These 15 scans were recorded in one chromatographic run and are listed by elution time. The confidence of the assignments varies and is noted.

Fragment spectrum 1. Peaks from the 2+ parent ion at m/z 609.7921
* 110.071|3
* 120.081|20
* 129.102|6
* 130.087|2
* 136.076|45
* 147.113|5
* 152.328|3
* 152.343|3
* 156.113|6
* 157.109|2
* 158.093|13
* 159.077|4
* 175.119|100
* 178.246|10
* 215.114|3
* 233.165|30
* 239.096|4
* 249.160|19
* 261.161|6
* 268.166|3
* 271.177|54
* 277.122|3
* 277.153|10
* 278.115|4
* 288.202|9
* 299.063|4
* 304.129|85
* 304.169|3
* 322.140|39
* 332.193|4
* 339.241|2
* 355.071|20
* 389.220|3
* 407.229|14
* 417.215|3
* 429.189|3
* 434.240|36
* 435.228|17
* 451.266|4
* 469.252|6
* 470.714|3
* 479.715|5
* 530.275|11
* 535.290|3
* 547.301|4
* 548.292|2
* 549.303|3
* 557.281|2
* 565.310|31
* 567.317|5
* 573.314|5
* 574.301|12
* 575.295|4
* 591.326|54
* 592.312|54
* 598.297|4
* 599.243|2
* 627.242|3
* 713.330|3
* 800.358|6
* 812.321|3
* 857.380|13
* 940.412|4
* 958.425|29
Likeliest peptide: FLTGSDEHGQK
Match confidence: 99%
PTMs: none | Precursor error: +1.6 ppm | Cleavages seen: 8 of 10 | Specificity: one end was not made by the enzyme | Residues whose order the peaks leave open: F1-L2, G9-Q10
Fragment ions:
mz,ion
110.071,H immonium
120.081,F immonium
129.102,y1-H2O
130.087,y1-NH3
147.113,y1
233.165,a2
261.161,b2
332.193,y3
429.189,y8++
469.252,y4
470.714,y9-H2O++
479.715,y9++
598.297,y5
713.330,y6
800.358,y7
857.380,y8
940.412,y9-H2O
958.425,y9

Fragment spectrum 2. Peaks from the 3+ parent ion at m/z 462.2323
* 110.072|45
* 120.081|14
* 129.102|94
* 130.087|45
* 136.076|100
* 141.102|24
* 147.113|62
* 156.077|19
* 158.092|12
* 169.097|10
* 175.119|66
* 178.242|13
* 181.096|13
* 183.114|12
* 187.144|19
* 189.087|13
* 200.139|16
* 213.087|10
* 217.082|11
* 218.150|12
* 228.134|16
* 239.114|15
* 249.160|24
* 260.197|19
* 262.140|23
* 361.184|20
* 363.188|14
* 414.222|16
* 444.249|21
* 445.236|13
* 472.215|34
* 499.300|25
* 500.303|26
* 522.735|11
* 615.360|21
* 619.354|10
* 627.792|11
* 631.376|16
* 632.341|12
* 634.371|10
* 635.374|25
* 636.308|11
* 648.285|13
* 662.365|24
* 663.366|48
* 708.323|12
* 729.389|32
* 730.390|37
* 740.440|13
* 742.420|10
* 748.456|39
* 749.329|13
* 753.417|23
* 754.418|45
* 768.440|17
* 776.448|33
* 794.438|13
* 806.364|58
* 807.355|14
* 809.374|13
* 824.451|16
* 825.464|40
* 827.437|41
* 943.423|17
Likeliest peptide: INLTHGTGTEADR
Match confidence: 99%
PTMs: none | Precursor error: +0.6 ppm | Cleavages seen: 7 of 12 | Specificity: one end was not made by the enzyme | Residues whose order the peaks leave open: G6-E10, A11-D12
Fragment ions:
mz,ion
110.072,H immonium
158.092,y1-NH3
175.119,y1
181.096,y3++
200.139,a2
228.134,b2
361.184,y3
472.215,y9++
522.735,y10++
627.792,y12-NH3++
636.308,y12++
806.364,y8
943.423,y9

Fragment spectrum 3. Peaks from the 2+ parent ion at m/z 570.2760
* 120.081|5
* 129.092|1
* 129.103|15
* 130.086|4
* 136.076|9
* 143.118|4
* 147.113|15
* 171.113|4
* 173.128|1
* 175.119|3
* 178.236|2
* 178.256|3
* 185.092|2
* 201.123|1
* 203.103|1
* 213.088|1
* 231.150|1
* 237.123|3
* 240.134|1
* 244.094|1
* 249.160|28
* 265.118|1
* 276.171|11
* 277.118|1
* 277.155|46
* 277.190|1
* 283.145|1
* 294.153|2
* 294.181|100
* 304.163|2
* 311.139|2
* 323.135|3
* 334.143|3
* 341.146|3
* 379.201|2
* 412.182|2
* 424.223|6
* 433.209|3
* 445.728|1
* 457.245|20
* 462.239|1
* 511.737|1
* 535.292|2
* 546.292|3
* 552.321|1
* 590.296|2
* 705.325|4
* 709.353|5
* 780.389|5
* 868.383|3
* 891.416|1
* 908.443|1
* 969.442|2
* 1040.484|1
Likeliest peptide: VATYDQKPSM
Match confidence: 90%
PTMs: none | Precursor error: +4.0 ppm | Cleavages seen: 6 of 9 | Specificity: one end was not made by the enzyme | Residues whose order the peaks leave open: V1-A2, P8-M10
Fragment ions:
mz,ion
136.076,Y immonium
143.118,a2
171.113,b2
334.143,y3
462.239,y4
511.737,y9-H2O++
590.296,y5
705.325,y6
868.383,y7
969.442,y8
Likely also present: ETQAYLEER (2+, m/z 569.77): y1 175.119, y2 304.163, y4 546.292, y5 709.353, y6 780.389, y7 908.443

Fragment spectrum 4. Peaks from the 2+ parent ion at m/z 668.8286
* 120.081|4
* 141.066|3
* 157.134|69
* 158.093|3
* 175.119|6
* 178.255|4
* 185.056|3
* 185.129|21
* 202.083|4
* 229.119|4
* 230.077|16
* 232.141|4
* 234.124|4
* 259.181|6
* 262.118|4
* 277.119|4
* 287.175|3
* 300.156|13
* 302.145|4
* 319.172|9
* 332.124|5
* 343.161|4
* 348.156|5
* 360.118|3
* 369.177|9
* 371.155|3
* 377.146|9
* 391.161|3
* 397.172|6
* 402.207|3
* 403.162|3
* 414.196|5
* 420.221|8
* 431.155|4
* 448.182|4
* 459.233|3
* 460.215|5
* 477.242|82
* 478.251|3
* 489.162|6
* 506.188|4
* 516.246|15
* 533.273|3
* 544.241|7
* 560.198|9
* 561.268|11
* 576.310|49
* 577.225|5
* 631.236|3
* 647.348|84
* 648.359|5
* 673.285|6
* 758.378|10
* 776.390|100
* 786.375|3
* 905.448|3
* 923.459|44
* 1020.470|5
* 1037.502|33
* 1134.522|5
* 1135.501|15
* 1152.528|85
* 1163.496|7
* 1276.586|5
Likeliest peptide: AIDNFEAVGTSGR
Match confidence: 99%
PTMs: none | Precursor error: +0.6 ppm | Cleavages seen: 11 of 12 | Protein: Copper amine oxidase-like protein (Moth_2343, Q2RG10) | Specificity: one end was not made by the enzyme | Residues whose order the peaks leave open: A1-I2
Fragment ions:
mz,ion
120.081,F immonium
157.134,a2
158.093,y1-NH3
175.119,y1
185.129,b2
202.083,internal DN-CO
229.119,internal ID
230.077,internal DN
232.141,y2
234.124,internal NF-CO
262.118,internal NF
277.119,internal FE
300.156,b3
302.145,y3-NH3
319.172,y3
343.161,internal IDN
348.156,internal FEA
377.146,internal DNF
391.161,internal NFE
397.172,b4-NH3
402.207,y4-H2O
414.196,b4
420.221,y4
459.233,y5-H2O
460.215,y5-NH3
477.242,y5
506.188,internal DNFE
533.273,a5
544.241,b5-NH3
561.268,b5
576.310,y6
647.348,y7
673.285,b6-NH3
758.378,y8-H2O
776.390,y8
905.448,y9-H2O
923.459,y9
1020.470,y10-NH3
1037.502,y10
1134.522,y11-H2O
1135.501,y11-NH3
1152.528,y11

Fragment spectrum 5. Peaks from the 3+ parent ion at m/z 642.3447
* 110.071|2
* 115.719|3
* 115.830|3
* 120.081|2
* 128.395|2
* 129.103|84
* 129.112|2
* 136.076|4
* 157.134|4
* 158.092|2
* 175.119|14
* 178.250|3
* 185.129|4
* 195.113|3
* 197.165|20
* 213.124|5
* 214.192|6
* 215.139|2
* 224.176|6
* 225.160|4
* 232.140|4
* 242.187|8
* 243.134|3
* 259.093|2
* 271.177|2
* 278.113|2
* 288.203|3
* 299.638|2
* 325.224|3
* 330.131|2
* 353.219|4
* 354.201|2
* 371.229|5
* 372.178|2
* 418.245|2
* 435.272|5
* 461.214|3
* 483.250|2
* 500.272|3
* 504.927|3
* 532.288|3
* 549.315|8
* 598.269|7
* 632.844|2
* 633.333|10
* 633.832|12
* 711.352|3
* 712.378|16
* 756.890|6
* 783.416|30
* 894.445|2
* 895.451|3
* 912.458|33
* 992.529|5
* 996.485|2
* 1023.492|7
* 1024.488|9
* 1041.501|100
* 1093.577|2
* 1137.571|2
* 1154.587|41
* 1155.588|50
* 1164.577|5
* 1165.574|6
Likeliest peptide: LALDPGHQTPALIHNDGR
Match confidence: 85%
Lower-ranked matches: something unlisted [15%]
PTMs: none | Precursor error: +10.8 ppm | Cleavages seen: 9 of 17 | Specificity: one end was not made by the enzyme | Residues whose order the peaks leave open: L1-A2, L3-D4, P5-Q8, P10-L12, N15-D16
Fragment ions:
mz,ion
110.071,H immonium
157.134,a2
158.092,y1-NH3
175.119,y1
185.129,b2
232.140,y2
299.638,y5++
461.214,y4
598.269,y5
711.352,y6
756.890,y14++
992.529,y9
1093.577,y10

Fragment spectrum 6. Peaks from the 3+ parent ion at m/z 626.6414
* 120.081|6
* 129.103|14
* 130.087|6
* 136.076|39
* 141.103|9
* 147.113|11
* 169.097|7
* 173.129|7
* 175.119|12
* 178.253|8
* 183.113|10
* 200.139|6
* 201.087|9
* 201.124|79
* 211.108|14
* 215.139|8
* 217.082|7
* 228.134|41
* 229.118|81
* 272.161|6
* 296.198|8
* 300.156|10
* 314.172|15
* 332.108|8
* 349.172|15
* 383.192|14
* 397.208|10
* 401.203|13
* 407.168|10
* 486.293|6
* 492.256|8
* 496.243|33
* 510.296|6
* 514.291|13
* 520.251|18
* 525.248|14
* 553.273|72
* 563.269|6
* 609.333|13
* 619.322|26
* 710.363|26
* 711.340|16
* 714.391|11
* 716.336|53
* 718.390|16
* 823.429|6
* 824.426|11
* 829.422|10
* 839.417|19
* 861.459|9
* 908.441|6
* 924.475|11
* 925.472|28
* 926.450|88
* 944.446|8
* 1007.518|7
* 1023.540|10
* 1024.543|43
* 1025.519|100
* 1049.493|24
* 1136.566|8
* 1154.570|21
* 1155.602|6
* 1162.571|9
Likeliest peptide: PGDHLVVSEDLYGGTYR
Match confidence: 99%
PTMs: none | Precursor error: +3.6 ppm | Cleavages seen: 9 of 16 | Residues whose order the peaks leave open: P1-H4, S8-E9, G13-Y16
Fragment ions:
mz,ion
136.076,Y immonium
175.119,y1
332.108,internal SED
407.168,b4
492.256,a5
520.251,b5
525.248,b10++
553.273,y5
619.322,b6
711.340,b14-H2O++
716.336,y6
718.390,b7
829.422,y7
944.446,y8
1049.493,b10
1162.571,b11

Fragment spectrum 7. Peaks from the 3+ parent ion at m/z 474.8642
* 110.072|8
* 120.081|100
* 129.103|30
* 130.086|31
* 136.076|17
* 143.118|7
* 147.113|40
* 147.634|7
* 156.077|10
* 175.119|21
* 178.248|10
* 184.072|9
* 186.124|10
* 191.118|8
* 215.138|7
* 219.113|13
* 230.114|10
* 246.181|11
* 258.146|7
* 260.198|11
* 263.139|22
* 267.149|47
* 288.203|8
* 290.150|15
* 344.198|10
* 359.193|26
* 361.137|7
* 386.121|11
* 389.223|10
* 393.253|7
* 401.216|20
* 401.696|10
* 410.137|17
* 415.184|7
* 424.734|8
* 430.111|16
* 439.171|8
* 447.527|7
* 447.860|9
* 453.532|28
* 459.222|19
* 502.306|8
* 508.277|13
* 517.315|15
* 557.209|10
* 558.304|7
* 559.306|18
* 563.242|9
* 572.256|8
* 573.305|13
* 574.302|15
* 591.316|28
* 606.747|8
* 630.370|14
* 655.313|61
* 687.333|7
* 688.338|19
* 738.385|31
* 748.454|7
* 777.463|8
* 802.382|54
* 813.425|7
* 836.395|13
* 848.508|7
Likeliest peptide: no reliable match

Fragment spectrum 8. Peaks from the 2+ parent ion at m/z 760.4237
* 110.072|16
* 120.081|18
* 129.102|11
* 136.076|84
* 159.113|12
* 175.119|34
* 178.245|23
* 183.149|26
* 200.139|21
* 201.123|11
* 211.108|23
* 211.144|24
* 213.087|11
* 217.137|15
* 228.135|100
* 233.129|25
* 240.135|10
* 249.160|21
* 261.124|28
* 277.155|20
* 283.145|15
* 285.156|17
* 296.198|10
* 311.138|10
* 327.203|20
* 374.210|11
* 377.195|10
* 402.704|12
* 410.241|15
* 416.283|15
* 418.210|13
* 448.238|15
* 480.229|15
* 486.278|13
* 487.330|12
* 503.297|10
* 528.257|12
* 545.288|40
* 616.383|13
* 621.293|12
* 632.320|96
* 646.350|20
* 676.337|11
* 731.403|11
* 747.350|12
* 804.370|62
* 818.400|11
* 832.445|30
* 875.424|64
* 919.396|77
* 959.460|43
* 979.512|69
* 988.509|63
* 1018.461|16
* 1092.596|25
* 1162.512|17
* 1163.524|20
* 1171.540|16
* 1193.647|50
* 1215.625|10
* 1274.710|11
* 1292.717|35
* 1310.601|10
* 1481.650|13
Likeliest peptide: VQVTIFTDEAK(ac)VK
Match confidence: 90%
PTMs: acetylation on K11 | Precursor error: +2.3 ppm | Cleavages seen: 8 of 12 | Residues whose order the peaks leave open: V1-Q2, D8-E9, K11-K13
Fragment ions:
mz,ion
120.081,F immonium
129.102,y1-H2O
200.139,a2
211.108,b2-NH3
228.135,b2
327.203,b3
410.241,b4-H2O
416.283,y3
487.330,y4
731.403,y6
832.445,y7
979.512,y8
1092.596,y9
1193.647,y10
1274.710,y11-H2O
1292.717,y11

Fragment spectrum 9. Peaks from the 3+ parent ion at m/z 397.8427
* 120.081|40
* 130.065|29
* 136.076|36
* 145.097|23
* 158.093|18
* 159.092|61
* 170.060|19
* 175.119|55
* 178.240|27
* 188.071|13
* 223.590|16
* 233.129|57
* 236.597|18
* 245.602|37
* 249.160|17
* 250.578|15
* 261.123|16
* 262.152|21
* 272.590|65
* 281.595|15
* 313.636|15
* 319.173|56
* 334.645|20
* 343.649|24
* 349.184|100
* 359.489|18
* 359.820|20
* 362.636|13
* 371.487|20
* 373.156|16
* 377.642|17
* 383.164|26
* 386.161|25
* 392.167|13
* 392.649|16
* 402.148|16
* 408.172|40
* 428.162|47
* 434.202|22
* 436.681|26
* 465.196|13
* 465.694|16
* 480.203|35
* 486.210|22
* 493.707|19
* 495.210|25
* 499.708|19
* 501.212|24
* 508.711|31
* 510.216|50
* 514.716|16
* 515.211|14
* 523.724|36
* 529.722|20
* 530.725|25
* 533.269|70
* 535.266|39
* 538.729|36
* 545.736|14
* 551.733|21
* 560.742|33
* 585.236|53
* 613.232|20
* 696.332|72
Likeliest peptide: ATFADLWSSR with a calcium ion in place of two protons (+37.947 Da) (unlocalised)
Match confidence: 90%
Fragment ions:
mz,ion
120.081,F immonium
145.097,a2
158.093,y1-NH3
159.092,W immonium
175.119,y1
262.152,y2
349.184,y3
392.167,precursor-NH3+++
392.649,y6-NH3++
436.681,y7++
501.212,y8-H2O++
510.216,y8++
535.266,y4
551.733,y9-H2O++
560.742,y9++

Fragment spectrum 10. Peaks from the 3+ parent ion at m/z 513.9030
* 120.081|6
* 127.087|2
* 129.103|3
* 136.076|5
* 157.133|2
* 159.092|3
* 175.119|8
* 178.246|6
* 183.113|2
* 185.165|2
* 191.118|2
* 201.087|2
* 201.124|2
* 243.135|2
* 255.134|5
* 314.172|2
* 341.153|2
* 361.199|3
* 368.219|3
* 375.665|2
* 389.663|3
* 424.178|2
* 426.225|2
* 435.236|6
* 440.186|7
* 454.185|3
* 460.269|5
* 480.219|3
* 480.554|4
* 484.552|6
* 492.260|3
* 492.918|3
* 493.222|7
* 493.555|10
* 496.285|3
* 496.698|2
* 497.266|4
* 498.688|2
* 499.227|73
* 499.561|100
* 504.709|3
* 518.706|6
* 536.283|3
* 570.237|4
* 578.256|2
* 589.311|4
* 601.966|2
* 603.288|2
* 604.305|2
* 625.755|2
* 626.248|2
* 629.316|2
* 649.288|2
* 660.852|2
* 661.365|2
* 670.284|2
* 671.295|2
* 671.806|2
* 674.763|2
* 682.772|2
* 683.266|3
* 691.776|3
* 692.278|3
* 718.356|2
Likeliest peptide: TPWTLANEEVWR + a calcium ion in place of two protons (+37.947 Da) (site open)
Match confidence: 40%
Lower-ranked matches: something unlisted [60%]
Fragment ions:
mz,ion
159.092,W immonium
175.119,y1
361.199,y2
460.269,y3
480.219,y11+++
480.554,y11+++ iso1
578.256,y9++
589.311,y4
671.295,y10++

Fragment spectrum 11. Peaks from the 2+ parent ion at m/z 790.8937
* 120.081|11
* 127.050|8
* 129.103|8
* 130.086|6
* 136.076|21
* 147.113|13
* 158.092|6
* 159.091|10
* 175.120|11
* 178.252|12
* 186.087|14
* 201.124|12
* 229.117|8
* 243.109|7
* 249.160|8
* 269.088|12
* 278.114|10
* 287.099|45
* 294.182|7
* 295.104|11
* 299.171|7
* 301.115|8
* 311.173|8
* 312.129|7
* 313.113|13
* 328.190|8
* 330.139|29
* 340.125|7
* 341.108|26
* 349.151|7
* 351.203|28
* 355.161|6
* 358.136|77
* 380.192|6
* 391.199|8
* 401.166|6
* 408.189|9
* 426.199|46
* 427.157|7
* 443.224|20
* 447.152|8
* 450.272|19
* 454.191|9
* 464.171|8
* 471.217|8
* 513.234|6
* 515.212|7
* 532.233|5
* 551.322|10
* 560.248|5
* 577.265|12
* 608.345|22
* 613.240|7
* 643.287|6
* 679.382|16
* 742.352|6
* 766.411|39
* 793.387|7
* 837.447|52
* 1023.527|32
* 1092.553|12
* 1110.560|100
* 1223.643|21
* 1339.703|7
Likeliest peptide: N(deam)GNAISWASAGTVGFK
Match confidence: 75%
Lower-ranked matches: NGN(deam)AISWASAGTVGFK [25%]
Protein: Small ribosomal subunit protein uS11 (rpsK, Q2RFS4)
Fragment ions, taking the likeliest candidate:
mz,ion
120.081,F immonium
129.103,y1-H2O
130.086,y1-NH3
147.113,y1
158.092,internal NA-CO
159.091,W immonium
186.087,internal NA
201.124,internal IS
243.109,internal GNA
269.088,b3-H2O
287.099,b3
294.182,y2
299.171,internal NAI
330.139,a4
340.125,b4-H2O
341.108,b4-NH3
351.203,y3
358.136,b4
443.224,a5
450.272,y4
454.191,b5-NH3
471.217,b5
551.322,y5
608.345,y6
679.382,y7
766.411,y8
837.447,y9
1023.527,y10
1092.553,y11-H2O
1110.560,y11
1223.643,y12

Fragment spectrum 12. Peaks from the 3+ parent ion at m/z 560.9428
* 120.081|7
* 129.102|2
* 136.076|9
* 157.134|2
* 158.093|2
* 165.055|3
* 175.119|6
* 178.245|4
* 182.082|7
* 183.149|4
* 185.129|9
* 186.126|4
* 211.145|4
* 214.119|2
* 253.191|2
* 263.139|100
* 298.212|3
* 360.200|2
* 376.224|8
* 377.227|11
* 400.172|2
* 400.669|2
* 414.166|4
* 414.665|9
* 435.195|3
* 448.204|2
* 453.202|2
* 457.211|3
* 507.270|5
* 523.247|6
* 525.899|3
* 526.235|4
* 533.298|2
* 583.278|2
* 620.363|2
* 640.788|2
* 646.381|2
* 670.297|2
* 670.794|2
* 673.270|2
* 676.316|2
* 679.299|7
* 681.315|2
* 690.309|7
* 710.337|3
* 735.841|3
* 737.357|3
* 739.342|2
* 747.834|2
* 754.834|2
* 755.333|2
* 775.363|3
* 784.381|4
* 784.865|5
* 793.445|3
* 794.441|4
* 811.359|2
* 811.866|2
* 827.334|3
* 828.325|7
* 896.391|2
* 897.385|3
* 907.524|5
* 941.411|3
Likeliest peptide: LPLPEQVVFQMGER and a calcium ion in place of two protons (+37.947 Da), position not fixed by the fragments
Match confidence: 30%
Lower-ranked matches: something unlisted [70%]
Fragment ions:
mz,ion
120.081,F immonium
158.093,y1-NH3
175.119,y1
183.149,a2
211.145,b2
453.202,y11+++
523.247,y13+++
670.297,y11-H2O++
670.794,y11-H2O++ iso1
679.299,y11++
735.841,y12++
775.363,y13-H2O++

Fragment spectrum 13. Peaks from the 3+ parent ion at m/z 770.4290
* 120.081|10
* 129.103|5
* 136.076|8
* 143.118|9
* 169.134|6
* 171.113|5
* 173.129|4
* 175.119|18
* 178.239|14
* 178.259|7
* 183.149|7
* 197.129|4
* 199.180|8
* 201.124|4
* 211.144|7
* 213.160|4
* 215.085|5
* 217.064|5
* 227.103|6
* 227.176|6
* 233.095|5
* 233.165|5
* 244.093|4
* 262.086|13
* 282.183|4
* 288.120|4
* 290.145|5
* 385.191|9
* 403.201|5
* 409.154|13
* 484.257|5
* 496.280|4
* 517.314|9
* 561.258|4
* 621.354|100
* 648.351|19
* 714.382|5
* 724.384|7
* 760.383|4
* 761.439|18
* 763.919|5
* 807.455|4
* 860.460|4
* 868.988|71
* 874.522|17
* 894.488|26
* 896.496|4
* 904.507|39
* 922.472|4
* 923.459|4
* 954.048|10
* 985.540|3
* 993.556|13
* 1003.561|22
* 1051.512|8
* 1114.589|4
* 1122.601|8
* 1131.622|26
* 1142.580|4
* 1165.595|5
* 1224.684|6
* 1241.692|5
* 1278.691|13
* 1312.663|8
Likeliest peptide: GLMTVAPLVADPEEVRPVFLR
Match confidence: 90%
PTMs: none | Precursor error: +1.7 ppm | Cleavages seen: 8 of 20 | Specificity: one end was not made by the enzyme | Residues whose order the peaks leave open: G1-L2, M3-T4, P7-L8, A10-D11, P12-L20
Fragment ions:
mz,ion
120.081,F immonium
143.118,a2
169.134,internal PV-CO
171.113,b2
173.129,internal TV-CO
175.119,y1
183.149,internal PL-CO
197.129,internal PV
201.124,internal TV
211.144,internal PL
213.160,internal LV
215.085,internal MT-H2O
227.103,internal PE
233.095,internal MT
282.183,internal APL
385.191,b4-H2O
403.201,b4
484.257,b5-H2O
496.280,internal PLVAD
517.314,y4-NH3
621.354,y10++
714.382,y12++
763.919,y13++
868.988,y15++
904.507,y16++
954.048,y17++
1224.684,y10-NH3
1241.692,y10

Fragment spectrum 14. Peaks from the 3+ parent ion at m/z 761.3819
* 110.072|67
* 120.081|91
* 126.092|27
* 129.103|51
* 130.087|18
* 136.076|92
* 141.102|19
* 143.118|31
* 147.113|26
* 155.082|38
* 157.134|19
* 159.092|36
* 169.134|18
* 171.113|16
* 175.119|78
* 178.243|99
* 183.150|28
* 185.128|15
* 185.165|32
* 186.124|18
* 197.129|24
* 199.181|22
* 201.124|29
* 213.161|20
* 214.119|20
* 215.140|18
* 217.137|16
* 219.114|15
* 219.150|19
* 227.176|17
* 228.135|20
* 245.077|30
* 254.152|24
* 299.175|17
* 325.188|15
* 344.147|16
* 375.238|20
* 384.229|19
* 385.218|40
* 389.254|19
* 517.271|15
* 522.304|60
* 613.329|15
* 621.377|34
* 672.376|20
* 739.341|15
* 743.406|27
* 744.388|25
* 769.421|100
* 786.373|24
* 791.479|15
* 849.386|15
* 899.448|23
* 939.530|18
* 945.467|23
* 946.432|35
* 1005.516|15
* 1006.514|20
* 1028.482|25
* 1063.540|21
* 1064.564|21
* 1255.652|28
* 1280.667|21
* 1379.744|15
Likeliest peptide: AMGFSDGEIANFTGLPPADITR picked at isotope +2
Match confidence: 70%
Lower-ranked matches: something unlisted [30%]
Fragment ions:
mz,ion
120.081,F immonium
175.119,y1
186.124,y3-H2O++
299.175,internal IAN
385.218,y7++
389.254,y3
672.376,y6
743.406,y14++
769.421,y7
939.530,y9

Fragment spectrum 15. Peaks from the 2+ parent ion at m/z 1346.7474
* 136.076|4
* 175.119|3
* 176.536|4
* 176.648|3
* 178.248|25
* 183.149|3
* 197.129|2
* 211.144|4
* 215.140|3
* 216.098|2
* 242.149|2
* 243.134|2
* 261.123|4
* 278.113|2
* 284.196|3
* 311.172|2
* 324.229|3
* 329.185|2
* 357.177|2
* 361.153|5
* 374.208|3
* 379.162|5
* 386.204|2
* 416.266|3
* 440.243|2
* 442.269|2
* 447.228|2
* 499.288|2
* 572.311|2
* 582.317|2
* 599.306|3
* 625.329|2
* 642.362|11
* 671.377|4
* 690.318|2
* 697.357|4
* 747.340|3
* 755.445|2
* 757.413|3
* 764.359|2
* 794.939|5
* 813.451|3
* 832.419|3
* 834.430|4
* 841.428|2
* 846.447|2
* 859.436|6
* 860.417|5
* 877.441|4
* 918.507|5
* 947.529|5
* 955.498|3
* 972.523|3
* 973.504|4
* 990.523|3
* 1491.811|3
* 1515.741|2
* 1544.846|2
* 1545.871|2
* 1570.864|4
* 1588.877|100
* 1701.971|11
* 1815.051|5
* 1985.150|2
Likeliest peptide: YNTLGSAGLLIPPYTLVYLPEQIR picked at isotope +1
Match confidence: 99%
PTMs: none | Cleavages seen: 13 of 23 | Residues whose order the peaks leave open: Y1-N2, L4-A7, P13-V17, P20-E21, Q22-I23
Fragment ions:
mz,ion
136.076,Y immonium
175.119,y1
183.149,internal IP-CO
197.129,internal TL-H2O
211.144,internal IP
215.140,internal TL
216.098,internal NT
242.149,internal QI
261.123,internal PY
278.113,b2
284.196,internal GLL
311.172,internal NTL-H2O
324.229,internal LIP
329.185,internal NTL
361.153,b3-H2O
374.208,internal YLP
379.162,b3
386.204,internal NTLG
416.266,y3
572.311,internal PPYTL
625.329,y5-NH3
642.362,y5
671.377,internal PPYTLV
690.318,b7-NH3
747.340,b8-NH3
755.445,y6
764.359,b8
794.939,y13++
859.436,b9-H2O
860.417,b9-NH3
877.441,b9
918.507,y7
972.523,b10-H2O
973.504,b10-NH3
990.523,b10
1491.811,y12
1570.864,y13-H2O
1588.877,y13
1701.971,y14
1815.051,y15
1985.150,y17

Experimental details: Organism: Moorella thermoacetica ATCC 39073. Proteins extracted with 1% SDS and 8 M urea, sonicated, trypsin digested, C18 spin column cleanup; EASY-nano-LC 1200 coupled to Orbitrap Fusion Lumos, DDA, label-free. Sample conditions: strain: ATCC 39073. Protein digestion was performed with trypsin. Instrument used: Orbitrap Fusion Lumos. Fragmentation used: HCD.